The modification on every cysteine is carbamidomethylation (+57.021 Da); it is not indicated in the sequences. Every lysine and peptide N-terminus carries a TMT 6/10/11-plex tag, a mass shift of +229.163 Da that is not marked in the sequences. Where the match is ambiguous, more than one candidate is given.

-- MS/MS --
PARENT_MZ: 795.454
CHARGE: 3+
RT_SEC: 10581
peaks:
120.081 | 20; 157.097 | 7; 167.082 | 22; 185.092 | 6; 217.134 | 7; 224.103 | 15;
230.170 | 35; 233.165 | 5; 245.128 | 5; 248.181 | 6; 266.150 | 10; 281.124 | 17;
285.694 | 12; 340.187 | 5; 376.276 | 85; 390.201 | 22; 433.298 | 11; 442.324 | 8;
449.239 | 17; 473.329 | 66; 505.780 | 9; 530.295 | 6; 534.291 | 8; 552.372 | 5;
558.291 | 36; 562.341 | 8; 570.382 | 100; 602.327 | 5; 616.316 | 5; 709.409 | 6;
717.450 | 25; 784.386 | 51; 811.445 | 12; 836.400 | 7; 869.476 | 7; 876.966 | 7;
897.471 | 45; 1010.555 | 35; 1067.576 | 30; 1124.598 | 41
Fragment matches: y1 +K 376.28, y2 +P 473.33, y3 +P 570.38, y3^2 285.69, y4 +F 717.45, b1 +C 390.20, b3 +PA 558.29, b5 +PE 784.39, b6 +L 897.47, b7 +L 1010.56, b8 +G 1067.58, b9 +G 1124.60, y3-18 552.37, a3 530.30, a6 869.48, PS-28 internal 157.10, PS-18 internal 167.08, PS internal 185.09, FP-28 internal 217.13, FP internal 245.13, PAP internal 266.15, PEL internal 340.19, imm. F 120.08, whole tag 230.17
Top hit: CPAPELLGGPSVFLFPPK - secure, 99%
Modifications: only the fixed ones
Chemical formula: C108[13C]8H180N22[15N]2O27S
Bonds covered: 11 of 17
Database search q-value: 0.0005
Precursor neutral mass: 2383.340 Da

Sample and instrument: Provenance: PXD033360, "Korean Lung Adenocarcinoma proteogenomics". Species of origin: Homo sapiens. Recorded for this sample: material: lung tissue; clinical group: never-smoker lung adenocarcinoma without EGFR or ALK alteration; extract: tryptic peptides, high-pH reversed-phase fraction, global proteome; fraction: 21. Digest: trypsin. Spectra from Q Exactive, fragmentation method HCD.